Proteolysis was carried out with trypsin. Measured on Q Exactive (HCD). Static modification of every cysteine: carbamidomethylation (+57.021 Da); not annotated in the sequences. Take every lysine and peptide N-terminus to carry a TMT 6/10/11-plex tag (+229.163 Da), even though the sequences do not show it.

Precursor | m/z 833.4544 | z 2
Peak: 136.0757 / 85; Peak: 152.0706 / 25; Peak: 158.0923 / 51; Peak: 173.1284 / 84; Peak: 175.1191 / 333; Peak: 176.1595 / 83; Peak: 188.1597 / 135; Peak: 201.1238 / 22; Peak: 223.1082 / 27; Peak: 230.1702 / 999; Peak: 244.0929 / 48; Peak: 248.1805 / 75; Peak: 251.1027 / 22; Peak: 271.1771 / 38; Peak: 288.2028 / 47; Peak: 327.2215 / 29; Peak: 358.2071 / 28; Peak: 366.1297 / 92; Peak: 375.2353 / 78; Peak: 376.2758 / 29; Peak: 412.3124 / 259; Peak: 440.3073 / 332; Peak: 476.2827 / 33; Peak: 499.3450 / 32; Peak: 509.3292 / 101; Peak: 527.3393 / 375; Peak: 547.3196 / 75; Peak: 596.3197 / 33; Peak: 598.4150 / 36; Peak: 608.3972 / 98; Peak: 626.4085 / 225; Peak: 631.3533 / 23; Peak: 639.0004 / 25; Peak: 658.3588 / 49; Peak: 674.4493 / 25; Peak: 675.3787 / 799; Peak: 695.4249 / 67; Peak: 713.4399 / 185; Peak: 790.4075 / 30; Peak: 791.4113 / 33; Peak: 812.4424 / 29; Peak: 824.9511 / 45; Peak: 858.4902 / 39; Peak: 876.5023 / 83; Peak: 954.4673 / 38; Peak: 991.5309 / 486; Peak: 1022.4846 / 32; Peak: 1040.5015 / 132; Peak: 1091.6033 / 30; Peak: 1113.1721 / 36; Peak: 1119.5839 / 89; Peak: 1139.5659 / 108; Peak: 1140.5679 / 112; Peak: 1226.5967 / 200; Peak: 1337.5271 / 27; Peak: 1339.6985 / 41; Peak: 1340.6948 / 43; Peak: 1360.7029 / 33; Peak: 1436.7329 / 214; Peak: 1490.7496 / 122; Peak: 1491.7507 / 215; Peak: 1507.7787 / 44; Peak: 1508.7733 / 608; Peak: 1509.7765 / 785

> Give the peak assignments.
175.1191  y1 +R
288.2028  y2 +L
375.2353  y3 +S
476.2827  y4 +T
547.3196  y5 +A
675.3787  y6 +Q
790.4075  y7 +D
1040.5015  y9 +SY
1139.5659  y10 +V
1226.5967  y11 +S
327.2215  b1 +P
440.3073  b2 +L
527.3393  b3 +S
626.4085  b4 +V
713.4399  b5 +S
876.5023  b6 +Y
991.5309  b7 +D
1119.5839  b8 +Q
158.0923  y1-NH3
271.1771  y2-NH3
358.2071  y3-NH3
658.3588  y6-NH3
1022.4846  y9-H2O
509.3292  b3-H2O
608.3972  b4-H2O
695.4249  b5-H2O
858.4902  b6-H2O
1360.7029  b11-H2O
412.3124  a2
499.3450  a3
598.4150  a4
173.1284  int. LS-CO
201.1238  int. LS
223.1082  int. SY-CO
244.0929  int. DQ
251.1027  int. SY
366.1297  int. SYD
136.0757  imm(Y)
230.1702  cleaved tag
1140.5679  y10 isotope

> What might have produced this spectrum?
PLSVSYDQATSLR, probability 99%